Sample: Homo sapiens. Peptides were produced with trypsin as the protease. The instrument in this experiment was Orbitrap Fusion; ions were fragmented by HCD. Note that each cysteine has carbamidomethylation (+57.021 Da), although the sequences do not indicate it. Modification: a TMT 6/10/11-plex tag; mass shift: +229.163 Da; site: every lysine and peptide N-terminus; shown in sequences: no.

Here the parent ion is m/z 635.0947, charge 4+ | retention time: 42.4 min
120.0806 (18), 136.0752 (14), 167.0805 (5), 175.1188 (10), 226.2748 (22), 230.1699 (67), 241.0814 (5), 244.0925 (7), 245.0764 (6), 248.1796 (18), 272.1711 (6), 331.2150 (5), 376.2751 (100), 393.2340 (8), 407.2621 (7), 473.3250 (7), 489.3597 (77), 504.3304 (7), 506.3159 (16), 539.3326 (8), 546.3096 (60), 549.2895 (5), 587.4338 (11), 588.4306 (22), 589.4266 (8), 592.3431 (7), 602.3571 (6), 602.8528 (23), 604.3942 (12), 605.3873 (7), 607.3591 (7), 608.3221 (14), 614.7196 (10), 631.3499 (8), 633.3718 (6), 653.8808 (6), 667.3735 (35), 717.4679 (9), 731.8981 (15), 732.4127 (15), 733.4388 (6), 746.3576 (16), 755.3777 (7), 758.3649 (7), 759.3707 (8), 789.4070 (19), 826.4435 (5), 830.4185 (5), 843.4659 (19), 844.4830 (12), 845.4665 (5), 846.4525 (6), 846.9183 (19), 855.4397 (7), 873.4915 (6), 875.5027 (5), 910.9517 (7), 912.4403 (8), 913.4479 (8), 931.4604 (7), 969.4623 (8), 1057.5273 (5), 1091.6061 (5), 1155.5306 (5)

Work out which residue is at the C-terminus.
Lysine, symbol K.

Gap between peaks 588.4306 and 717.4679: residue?
Spacing 129.0373 -> glutamate (E), residue mass 129.0426.

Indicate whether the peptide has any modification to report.
Nope.

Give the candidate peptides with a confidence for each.
KPEYDLEEDDQEVLK
Confidence: 0.99

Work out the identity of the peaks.
| m/z | ion |
|---|---|
| 136.0752 | Y immonium |
| 230.1699 | cleaved tag |
| 244.0925 | DQ internal |
| 245.0764 | ED internal |
| 376.2751 | y1 |
| 407.2621 | b3²⁺ |
| 489.3597 | y2 |
| 546.3096 | b5²⁺ |
| 587.4338 | b1 |
| 588.4306 | y3 |
| 602.8528 | b6²⁺ |
| 667.3735 | b7²⁺ |
| 717.4679 | y4 |
| 731.8981 | b8²⁺ |
| 789.4070 | b9²⁺ |
| 846.4525 | parent³⁺ |
| 846.9183 | b10²⁺ |
| 910.9517 | b11²⁺ |
| 1091.6061 | b5 |

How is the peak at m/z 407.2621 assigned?
The peak at m/z 407.2621 is b3²⁺: the first 3 residues (KPE), charge 2+.

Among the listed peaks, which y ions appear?
y1, y2, y3 and y4.